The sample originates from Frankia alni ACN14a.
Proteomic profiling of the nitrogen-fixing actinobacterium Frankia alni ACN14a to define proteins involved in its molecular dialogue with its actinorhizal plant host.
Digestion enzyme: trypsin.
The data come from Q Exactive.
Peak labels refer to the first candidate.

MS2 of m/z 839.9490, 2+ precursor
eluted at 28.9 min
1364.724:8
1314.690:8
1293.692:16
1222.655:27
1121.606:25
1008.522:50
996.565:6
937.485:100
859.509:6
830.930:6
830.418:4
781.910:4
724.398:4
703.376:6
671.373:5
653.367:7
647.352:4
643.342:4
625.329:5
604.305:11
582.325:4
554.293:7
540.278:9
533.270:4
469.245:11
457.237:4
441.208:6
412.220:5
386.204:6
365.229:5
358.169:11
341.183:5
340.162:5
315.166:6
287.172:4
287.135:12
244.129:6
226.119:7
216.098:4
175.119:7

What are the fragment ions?
y1 +R (175.119), y5 (533.270), y6 +A (604.305), y7 +V (703.376), y9 +PH (937.485), y9^2 (469.245), y10 +A (1008.522), y11 +L (1121.606), y12 +T (1222.655), y13 +A (1293.692), y13^2 (647.352), y14 +A (1364.724), b3 +VSG (244.129), b4 +A (315.166), b5 +A (386.204), b6 +A (457.237), b8 +TL (671.373), y2-NH3 (287.135), b3-H2O (226.119), b7-H2O (540.278), b8-H2O (653.367), b9-H2O (724.398), a4 (287.172), internal SGA (216.098)

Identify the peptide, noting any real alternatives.
VSGAAATLAPHVAAASER (firm)

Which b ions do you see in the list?
b3, b4, b5, b6 and b8.